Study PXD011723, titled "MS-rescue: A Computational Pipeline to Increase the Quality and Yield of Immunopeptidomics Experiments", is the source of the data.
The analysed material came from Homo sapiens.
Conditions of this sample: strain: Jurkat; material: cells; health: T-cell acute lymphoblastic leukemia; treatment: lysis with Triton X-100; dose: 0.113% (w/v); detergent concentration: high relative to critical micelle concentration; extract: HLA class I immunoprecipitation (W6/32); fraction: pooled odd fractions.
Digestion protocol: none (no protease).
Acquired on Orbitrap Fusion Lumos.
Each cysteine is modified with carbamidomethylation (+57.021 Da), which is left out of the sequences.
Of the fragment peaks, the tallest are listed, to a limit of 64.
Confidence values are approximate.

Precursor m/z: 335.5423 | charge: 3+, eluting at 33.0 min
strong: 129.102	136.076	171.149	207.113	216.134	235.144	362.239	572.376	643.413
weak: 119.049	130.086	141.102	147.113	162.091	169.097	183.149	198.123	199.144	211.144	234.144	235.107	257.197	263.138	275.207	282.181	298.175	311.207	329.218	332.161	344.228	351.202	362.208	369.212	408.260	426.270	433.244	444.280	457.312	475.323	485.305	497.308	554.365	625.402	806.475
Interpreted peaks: y1 +K (147.113); y2 +K (275.207); y3 +S (362.239); y4 +L (475.323); y5 +P (572.376); y6 +A (643.413); y7 +Y (806.475); b2 +VV (199.144); b3 +Y (362.208); b4 +A (433.244); y1-H2O (129.102); y1-NH3 (130.086); y2-H2O (257.197); y3-H2O (344.228); y4-H2O (457.312); y5-H2O (554.365); y6-H2O (625.402); a2 (171.149); internal-AP-CO (141.102); internal-AP (169.097); internal-PL-CO (183.149); internal-SK-H2O (198.123); internal-YA-CO (207.113); internal-PL (211.144); internal-SK (216.134); internal-YA (235.107); internal-VY-CO (235.144); internal-VY (263.138); internal-APL (282.181); internal-PLS (298.175); internal-LSK-H2O (311.207); internal-LSK (329.218); internal-YAP (332.161); internal-APLS (369.212); internal-PLSK (426.270); Imm-Y (136.076)
Assignment: VVYAPLSKK
Est. probability: 99%
Monoisotopic mass: 1003.6066 Da
Share of listed intensity explained: 96%
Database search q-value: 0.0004
Species: Homo sapiens
Order taken from the database: none